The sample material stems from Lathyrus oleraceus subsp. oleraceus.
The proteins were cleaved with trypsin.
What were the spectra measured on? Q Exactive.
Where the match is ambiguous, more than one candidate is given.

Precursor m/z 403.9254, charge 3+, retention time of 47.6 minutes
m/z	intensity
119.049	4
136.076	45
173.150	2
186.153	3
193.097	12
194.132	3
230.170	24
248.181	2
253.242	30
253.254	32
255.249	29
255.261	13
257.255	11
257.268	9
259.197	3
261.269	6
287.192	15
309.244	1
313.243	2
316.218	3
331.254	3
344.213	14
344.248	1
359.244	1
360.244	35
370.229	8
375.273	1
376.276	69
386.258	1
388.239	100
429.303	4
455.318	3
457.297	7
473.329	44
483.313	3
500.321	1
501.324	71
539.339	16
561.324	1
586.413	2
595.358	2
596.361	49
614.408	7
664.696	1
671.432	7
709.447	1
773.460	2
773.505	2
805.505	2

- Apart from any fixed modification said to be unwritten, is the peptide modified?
  Yes, the peptide has a TMT 6/10/11-plex tag on the N-terminus and a TMT 6/10/11-plex tag on K7.

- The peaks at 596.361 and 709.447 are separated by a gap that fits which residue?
  Observed 113.086, residue mass 113.084, matched to leucine or isoleucine (L/I).

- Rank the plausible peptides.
  (+229.16)-GTILGYK(+229.16) (prob. 0.99)

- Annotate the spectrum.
  388.239 b2
501.324 b3
376.276 y1
596.361 y3
136.076 immonium Y
473.329 a3
360.244 a2
230.170 whole tag
539.339 y2
287.192 b1
370.229 b2-H2O
614.408 b4
671.432 b5
483.313 b3-H2O
259.197 a1
586.413 a4
805.505 y5-NH3
709.447 y4

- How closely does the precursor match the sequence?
  A theoretical m/z of 403.9251 puts the error at +0.8 ppm.

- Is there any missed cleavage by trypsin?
  Zero.